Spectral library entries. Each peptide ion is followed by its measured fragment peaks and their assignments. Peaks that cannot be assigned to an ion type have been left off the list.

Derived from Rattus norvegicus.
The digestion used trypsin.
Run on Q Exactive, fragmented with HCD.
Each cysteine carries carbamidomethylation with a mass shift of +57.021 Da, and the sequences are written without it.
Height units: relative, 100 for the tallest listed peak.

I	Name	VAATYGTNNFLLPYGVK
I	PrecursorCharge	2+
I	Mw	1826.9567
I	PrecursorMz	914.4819
143.118 14 (a2)
147.112 15 (y1)
171.113 32 (b2)
214.155 47 (a3)
242.150 79 (b3)
325.186 13 (b4-H2O)
563.319 100 (y5)
676.397 17 (y6)
760.372 15 (b8-H2O)
789.481 13 (y7)
1164.623 14 (y10)
1322.710 28 (y12)
1485.751 14 (y13)
1664.833 30 (b16-NH3)
ID confidence: very strong

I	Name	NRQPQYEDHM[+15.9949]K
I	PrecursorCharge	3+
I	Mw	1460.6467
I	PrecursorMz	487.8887
147.113 18 (y1)
248.636 7 (b4++)
254.125 14 (b2-NH3)
271.151 36 (b2)
294.147 16 (y2)
367.209 13 (y3-CH4SO)
371.217 15 (a3)
382.183 8 (b3-NH3)
399.209 100 (b3)
431.207 16 (y3)
482.233 15 (y4-CH4SO)
546.232 10 (y4)
607.298 7 (b5-NH3)
611.274 16 (y5-CH4SO)
624.320 36 (b5)
657.266 10 (y5-H2O)
675.274 19 (y5)
774.340 33 (y6-CH4SO)
838.342 21 (y6)
ID confidence: very strong